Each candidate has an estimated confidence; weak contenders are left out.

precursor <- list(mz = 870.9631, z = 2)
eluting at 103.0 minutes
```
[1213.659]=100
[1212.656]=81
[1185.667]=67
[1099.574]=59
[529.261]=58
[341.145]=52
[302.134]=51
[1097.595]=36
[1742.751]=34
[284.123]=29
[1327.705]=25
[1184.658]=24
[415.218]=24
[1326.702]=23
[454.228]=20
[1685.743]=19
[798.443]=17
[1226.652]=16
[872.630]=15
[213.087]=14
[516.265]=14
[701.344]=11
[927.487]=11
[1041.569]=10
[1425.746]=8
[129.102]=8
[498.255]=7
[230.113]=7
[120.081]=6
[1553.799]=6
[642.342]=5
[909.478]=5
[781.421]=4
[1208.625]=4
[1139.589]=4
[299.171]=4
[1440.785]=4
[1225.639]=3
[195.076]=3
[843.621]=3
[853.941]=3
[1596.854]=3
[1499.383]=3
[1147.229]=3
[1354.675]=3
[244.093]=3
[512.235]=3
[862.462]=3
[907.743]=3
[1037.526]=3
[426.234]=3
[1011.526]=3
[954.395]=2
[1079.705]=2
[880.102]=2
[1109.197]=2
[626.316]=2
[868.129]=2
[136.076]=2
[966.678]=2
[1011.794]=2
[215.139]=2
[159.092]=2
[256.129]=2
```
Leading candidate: [Acetyl]-TSALTQGLERIPDQLG
Assignment confidence: 0.99
Theoretical neutral mass: 1739.9054 Da; Precursor error: +3.6 ppm; Intensity explained: 73%; Bond coverage: 9 of 15; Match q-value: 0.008; Organism: Homo sapiens; Precursor neutral mass: 1739.912 Da; Order taken from the database: T1-A3, P12-G16
Peak labels: y_5 = 529.26 | y_6 = 642.34 | y_7 = 798.44 | y_8 = 927.49 | y_10 = 1097.60 | y_11 = 1225.64 | y_12 = 1326.70 | b_3 = 302.13 | b_4 = 415.22 | b_5 = 516.27 | b_7 = 701.34 | b_10 = 1099.57 | b_11 = 1212.66 | y_3-H2O = 299.17 | y_5-NH3 = 512.24 | y_7-NH3 = 781.42 | y_8-H2O = 909.48 | y_11-NH3 = 1208.63 | b_2-H2O = 213.09 | b_3-H2O = 284.12 | b_5-H2O = 498.26 | b_6-H2O = 626.32 | a_11 = 1184.66 | int LT = 215.14 | int TQ = 230.11 | int DQ = 244.09 | int PDQ = 341.15 | int IPDQ = 454.23 | b_11 13C = 1213.66 | y_12 13C = 1327.71

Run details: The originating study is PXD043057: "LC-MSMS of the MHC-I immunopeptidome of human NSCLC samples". Sample source (organism): Homo sapiens. The sample: material: lung tumor tissue; clinical group: non-small cell lung carcinoma; extract: MHC class I immunoprecipitation (W6/32), eluted peptides. The experiment did not involve protease digestion of the sample. What were the spectra measured on? orbitrap.